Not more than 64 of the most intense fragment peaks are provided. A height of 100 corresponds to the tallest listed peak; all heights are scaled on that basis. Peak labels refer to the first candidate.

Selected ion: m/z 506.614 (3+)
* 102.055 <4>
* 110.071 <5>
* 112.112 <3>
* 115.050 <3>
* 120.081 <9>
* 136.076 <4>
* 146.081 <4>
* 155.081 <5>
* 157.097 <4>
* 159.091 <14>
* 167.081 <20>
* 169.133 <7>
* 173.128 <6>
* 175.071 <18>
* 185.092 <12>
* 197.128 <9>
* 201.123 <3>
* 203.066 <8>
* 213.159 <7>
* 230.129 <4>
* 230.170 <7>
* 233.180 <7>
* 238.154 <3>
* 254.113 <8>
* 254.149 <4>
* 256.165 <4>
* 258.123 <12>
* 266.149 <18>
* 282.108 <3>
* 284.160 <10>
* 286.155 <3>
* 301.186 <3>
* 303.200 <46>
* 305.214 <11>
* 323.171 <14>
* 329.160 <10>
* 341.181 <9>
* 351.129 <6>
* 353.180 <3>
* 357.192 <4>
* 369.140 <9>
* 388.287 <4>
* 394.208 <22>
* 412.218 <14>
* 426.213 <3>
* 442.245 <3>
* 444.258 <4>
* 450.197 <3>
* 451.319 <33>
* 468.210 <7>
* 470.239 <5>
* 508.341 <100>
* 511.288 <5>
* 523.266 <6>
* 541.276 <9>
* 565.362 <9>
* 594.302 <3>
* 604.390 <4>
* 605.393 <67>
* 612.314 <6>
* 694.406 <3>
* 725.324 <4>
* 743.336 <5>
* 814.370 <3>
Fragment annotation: 451.319 -> y(1) +K[TMTpro] | 508.341 -> y(2) +G | 605.393 -> y(3) +P | 303.200 -> y(3)(2+) | 203.066 -> b(2) +DS | 743.336 -> b(7) | 814.370 -> b(8) +A | 282.108 -> b(3)-H2O | 369.140 -> b(4)-H2O | 468.210 -> b(5)-H2O | 725.324 -> b(7)-H2O | 175.071 -> a(2) | 155.081 -> PG internal | 157.097 -> SP-CO internal | 167.081 -> SP-H2O internal | 169.133 -> VP-CO internal | 185.092 -> SP internal | 197.128 -> VP internal | 230.129 -> WA-CO internal | 254.149 -> VPG internal | 258.123 -> WA internal | 266.149 -> PSV-H2O internal | 284.160 -> PSV internal | 286.155 -> VW internal | 329.160 -> WAA internal | 357.192 -> VWA internal | 470.239 -> PSVW internal | 541.276 -> PSVWA internal | 612.314 -> PSVWAA internal | 159.091 -> imm(W) | 305.214 -> cleaved tag
Putative peptide: DSPSVWAAVPGK[TMTpro] - 0.99
Modifications: a TMTpro tag on K12
Chemical formula: C63[13C]7H109N15[15N]2O20
Theoretical neutral mass: 1516.8210 Da
Explained intensity: 71%
Bonds covered: 6 of 11
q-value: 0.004
From protein: Profilin-1 (PFN1, P07737)
Protein positions: 27-38
Organism: Homo sapiens
Observed mass: 1516.820 Da
Residues the ladder does not order: D1-S2, P3-A7

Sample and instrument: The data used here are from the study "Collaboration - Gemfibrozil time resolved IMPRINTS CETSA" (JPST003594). The analysed material came from Homo sapiens. Sample conditions: strain: PC3; fraction: 8. Digestion enzyme: trypsin. Acquisition: HCD on Q Exactive.